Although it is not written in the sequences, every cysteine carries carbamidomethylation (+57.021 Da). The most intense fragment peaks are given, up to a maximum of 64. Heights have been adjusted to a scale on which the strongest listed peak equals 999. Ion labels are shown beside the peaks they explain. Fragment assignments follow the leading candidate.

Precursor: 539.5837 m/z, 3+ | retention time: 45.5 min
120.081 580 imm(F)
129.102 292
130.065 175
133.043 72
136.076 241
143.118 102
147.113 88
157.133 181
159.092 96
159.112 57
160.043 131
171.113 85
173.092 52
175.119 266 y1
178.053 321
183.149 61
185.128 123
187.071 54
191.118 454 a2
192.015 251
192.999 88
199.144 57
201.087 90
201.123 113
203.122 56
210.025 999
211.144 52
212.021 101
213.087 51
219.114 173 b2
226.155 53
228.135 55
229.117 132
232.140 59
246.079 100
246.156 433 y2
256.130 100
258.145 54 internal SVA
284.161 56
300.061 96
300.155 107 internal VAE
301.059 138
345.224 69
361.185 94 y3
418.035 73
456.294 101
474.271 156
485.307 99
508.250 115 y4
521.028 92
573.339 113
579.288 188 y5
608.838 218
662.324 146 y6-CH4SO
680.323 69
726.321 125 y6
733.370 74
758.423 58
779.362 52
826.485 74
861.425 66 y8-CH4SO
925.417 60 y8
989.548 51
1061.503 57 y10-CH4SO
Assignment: AFSSVAEAQM(+15.99)AFDAR
How sure: very strong, 99%
Other possibilities: none
PTMs: oxidation on M10
Molecular formula: C69H105N19O24S
Bonds covered: 8 of 14
Source protein: DNA-directed RNA polymerase subunit beta' (rpoC, Q0RRS9)
Species: Frankia alni
Residues the ladder does not order: A1-F2, S3-E7, A8-Q9

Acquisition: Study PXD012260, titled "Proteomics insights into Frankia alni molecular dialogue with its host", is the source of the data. Material from Frankia alni ACN14a was analysed. Sample details: strain: ACN14a. Proteolytic enzyme: trypsin. Instrument | Q Exactive.